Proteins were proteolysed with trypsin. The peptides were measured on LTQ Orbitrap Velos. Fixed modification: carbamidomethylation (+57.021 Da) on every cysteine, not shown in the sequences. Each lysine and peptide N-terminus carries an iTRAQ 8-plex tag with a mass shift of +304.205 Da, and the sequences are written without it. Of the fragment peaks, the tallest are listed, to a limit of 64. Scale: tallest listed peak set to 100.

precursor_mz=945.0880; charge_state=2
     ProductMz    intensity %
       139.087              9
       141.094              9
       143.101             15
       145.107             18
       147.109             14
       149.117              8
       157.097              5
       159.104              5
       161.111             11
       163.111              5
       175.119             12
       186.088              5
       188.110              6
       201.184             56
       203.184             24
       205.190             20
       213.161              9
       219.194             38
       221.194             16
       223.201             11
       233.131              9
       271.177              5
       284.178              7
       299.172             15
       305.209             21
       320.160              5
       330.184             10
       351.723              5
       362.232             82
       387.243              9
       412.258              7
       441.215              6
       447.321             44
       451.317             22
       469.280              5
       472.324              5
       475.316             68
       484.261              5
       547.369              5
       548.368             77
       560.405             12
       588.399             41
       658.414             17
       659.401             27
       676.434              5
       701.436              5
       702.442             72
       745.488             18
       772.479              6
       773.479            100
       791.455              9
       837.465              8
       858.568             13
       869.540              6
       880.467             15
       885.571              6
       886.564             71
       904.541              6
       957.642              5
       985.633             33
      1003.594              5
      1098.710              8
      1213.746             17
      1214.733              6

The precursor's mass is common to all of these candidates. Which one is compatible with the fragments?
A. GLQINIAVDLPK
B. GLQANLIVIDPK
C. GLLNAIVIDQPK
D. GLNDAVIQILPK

Best fit: C
Matched b and y ions: 4 for A, 4 for B, 15 for C and 4 for D.

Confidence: 0.99
Assigned peaks: 186.088 -> int NA; 213.161 -> int IV; 299.172 -> int LNA; 305.209 -> tag ion; 362.232 -> b1+; 447.321 -> a2+; 451.317 -> y1+; 475.316 -> b2+; 548.368 -> y2+; 560.405 -> a3+; 588.399 -> b3+; 658.414 -> y3-H2O+; 659.401 -> y3-NH3+; 676.434 -> y3+; 702.442 -> b4+; 745.488 -> a5+; 773.479 -> b5+; 791.455 -> y4+; 858.568 -> a6+; 869.540 -> b6-NH3+; 886.564 -> b6+; 904.541 -> y5+; 957.642 -> a7+; 985.633 -> b7+; 1003.594 -> y6+; 1098.710 -> b8+; 1213.746 -> b9+